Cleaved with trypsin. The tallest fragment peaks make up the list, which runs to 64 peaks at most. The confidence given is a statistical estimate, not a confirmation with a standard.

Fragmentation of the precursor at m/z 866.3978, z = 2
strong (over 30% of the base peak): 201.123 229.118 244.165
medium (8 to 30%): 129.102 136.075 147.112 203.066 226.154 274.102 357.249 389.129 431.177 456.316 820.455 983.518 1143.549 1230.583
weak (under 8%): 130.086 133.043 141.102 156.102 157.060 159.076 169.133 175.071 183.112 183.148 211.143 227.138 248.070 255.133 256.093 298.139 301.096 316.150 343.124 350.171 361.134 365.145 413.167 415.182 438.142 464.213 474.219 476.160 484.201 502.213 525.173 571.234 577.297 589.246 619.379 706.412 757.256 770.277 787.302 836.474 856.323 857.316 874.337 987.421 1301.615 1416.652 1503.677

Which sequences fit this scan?
#1 DISDASC[+57.0215]YNSYVLPK - 99%

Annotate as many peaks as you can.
{"201.123": "a(2)", "244.165": "y(2)", "229.118": "b(2)", "357.249": "y(3)", "1230.583": "y(10)", "983.518": "y(8)", "203.066": "int SD", "147.112": "y(1)", "129.102": "y(1)-18", "1143.549": "y(9)", "274.102": "int SDA", "820.455": "y(7)", "226.154": "y(2)-18", "136.075": "immonium Y", "456.316": "y(4)", "431.177": "b(4)", "502.213": "b(5)", "1503.677": "y(13)", "1301.615": "y(11)", "706.412": "y(6)", "316.150": "b(3)", "413.167": "b(4)-18", "464.213": "int NSYV", "130.086": "y(1)-17", "365.145": "int YNS", "619.379": "y(5)", "248.070": "int SC[+57.0215]", "298.139": "b(3)-18", "525.173": "int SC[+57.0215]YN", "474.219": "a(5)", "1416.652": "y(12)", "133.043": "immonium C(cam)", "361.134": "int SDAS", "227.138": "y(2)-17", "438.142": "int C[+57.0215]YN", "159.076": "int AS", "350.171": "int SYV", "211.143": "int LP", "484.201": "b(5)-18", "256.093": "int SDA-18", "183.148": "int LP-28", "571.234": "b(6)-18", "589.246": "b(6)", "175.071": "int SD-28"}

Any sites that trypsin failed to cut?
None were missed.

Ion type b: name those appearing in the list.
b2, b3, b4, b5 and b6.